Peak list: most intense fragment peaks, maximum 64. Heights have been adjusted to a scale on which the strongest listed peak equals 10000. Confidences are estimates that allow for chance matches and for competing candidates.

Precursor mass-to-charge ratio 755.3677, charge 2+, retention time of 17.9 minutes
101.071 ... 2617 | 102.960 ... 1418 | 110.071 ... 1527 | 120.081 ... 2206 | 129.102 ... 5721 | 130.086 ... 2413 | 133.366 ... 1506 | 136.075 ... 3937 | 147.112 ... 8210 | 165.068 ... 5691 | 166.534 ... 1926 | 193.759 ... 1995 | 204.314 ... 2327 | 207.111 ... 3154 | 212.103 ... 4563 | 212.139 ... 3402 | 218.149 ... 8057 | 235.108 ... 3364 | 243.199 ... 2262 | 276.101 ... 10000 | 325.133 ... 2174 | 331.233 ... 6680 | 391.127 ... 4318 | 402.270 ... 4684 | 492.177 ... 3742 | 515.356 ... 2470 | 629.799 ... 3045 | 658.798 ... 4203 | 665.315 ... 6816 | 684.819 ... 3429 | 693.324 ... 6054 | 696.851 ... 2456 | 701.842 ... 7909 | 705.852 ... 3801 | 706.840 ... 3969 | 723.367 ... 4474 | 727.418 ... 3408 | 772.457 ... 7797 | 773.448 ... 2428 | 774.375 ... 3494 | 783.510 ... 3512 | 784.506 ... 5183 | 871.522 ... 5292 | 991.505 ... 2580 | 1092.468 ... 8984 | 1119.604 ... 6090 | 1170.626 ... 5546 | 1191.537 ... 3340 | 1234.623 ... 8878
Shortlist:
#1 M[+15.9949]QDTM[+15.9949]VQELALAK (confidence 0.99)
Explained intensity: 48% | Cleavages seen: 10 of 12 | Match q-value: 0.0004 | Organism: Homo sapiens | Precursor neutral mass: 1508.721 Da
Fragment matches: {"immonium Q": 101.071, "y1-H2O": 129.102, "y1-NH3": 130.086, "y1": 147.112, "b2-CH4SO": 212.103, "y2": 218.149, "b2": 276.101, "y3": 331.233, "b3": 391.127, "y4": 402.270, "b4": 492.177, "y5": 515.356, "precursor-CH4SO^2": 723.367, "y7": 772.457, "y8": 871.522, "y10": 1119.604, "y11-CH4SO": 1170.626, "y11": 1234.623}

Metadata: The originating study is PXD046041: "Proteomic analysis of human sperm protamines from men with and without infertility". Organism of origin: Homo sapiens. The sample: material: sperm; extract: acid-extracted protamines, gel bands of protamine 1 and 2. Digestion: trypsin. What were the spectra measured on? Orbitrap Fusion Lumos.